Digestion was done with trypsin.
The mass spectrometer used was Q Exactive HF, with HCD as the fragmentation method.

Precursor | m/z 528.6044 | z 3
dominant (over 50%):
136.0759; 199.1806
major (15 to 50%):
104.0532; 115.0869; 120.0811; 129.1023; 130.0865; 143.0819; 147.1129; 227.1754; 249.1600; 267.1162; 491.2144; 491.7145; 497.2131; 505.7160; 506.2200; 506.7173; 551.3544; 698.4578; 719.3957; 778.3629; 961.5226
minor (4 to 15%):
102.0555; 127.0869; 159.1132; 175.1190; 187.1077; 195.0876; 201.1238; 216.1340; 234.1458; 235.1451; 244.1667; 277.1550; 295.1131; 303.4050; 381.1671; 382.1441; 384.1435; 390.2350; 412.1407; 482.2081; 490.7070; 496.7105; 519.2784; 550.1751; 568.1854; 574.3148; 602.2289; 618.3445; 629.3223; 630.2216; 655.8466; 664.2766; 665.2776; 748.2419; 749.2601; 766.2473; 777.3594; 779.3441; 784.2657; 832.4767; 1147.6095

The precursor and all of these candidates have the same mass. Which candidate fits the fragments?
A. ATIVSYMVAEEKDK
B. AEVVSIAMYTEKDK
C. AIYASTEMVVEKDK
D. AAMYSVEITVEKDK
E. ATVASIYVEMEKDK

D, that is, AAMYSVEITVEKDK.

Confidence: 99%
Assignments: [(147.1129, "y1"), (390.2350, "y3"), (519.2784, "y4"), (618.3445, "y5"), (719.3957, "y6"), (832.4767, "y7"), (961.5226, "y8"), (574.3148, "y10^2"), (655.8466, "y11^2"), (143.0819, "b2"), (129.1023, "y1-H2O"), (130.0865, "y1-NH3"), (187.1077, "y3-NH3^2"), (115.0869, "a2"), (382.1441, "int MYS"), (102.0555, "imm E"), (104.0532, "imm M"), (136.0759, "imm Y")]